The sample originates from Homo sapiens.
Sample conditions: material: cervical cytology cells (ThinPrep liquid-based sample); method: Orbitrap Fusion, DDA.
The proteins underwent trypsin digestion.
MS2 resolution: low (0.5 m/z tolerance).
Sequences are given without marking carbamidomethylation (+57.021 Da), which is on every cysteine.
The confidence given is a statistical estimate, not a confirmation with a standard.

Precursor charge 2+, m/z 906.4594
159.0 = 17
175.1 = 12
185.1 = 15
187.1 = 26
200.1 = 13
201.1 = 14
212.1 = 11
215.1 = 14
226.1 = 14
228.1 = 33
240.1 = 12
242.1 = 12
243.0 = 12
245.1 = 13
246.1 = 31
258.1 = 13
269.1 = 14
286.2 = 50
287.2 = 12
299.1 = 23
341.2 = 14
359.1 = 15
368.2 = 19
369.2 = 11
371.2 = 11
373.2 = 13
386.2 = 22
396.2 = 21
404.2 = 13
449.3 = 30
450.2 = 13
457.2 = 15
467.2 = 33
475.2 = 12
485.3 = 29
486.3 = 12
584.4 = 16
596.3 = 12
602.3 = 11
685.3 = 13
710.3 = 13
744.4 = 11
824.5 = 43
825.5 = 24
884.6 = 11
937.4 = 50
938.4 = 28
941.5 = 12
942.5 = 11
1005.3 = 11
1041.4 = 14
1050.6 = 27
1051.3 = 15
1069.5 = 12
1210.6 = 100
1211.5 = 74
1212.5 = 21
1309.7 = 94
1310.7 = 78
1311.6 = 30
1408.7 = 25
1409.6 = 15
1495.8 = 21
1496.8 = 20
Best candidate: SGTASVVCLLNNFYPR[+14.0157] (fair)
Observed mass: 1810.904 Da
Marked peaks: y2 at 286.2, y3 at 449.3, y4 at 596.3, y5 at 710.3, y6 at 824.5, y7 at 937.4, y8 at 1050.6, y9 at 1210.6, y10 at 1309.7, y11 at 1408.7, y12 at 1495.8, b3 at 246.1, b5 at 404.2, b7 at 602.3, y2-NH3 at 269.1, b3-H2O at 228.1, b4-H2O at 299.1, b5-H2O at 386.2, b6-H2O at 485.3, a6 at 475.2, y3 M+1 at 450.2, b6-H2O M+1 at 486.3, y6 M+1 at 825.5, y7 M+1 at 938.4, y9 M+1 at 1211.5, y10 M+1 at 1310.7, y11 M+1 at 1409.6, y12 M+1 at 1496.8